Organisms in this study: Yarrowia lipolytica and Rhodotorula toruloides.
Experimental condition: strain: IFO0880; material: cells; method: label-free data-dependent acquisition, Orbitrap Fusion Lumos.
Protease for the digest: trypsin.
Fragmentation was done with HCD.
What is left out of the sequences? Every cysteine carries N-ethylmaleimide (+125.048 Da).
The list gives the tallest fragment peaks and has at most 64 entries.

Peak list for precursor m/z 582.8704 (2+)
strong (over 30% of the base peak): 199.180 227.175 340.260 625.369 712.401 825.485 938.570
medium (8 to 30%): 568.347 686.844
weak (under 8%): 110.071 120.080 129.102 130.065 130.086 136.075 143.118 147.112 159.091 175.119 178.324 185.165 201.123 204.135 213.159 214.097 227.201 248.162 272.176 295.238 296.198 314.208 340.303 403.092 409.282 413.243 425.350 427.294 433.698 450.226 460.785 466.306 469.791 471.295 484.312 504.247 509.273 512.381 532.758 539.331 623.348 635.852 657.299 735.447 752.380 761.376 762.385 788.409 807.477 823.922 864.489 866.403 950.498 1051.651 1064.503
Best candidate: ILLLSGPPGLGK (99%)
Calculated mass: 1163.7278 Da | Precursor error: -1.3 ppm | Bonds covered: 9 of 11 | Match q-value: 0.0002 | Order not fixed by the main ion series: P8-L10
Peaks accounted for: y8+ (712.401), b2+ (227.175), y10+ (938.570), a2+ (199.180), y9+ (825.485), b3+ (340.260), y7+ (625.369), y6+ (568.347), y1+ (147.112), y10-H2O++ (460.785), y11+ (1051.651), y5+ (471.295), y2+ (204.135), int. LLS (314.208), int. LLLS (427.294), int. LS (201.123), y9-H2O+ (807.477), y1-H2O+ (129.102), y9++ (413.243), int. LLS-H2O (296.198), y1-NH3+ (130.086), y10++ (469.791)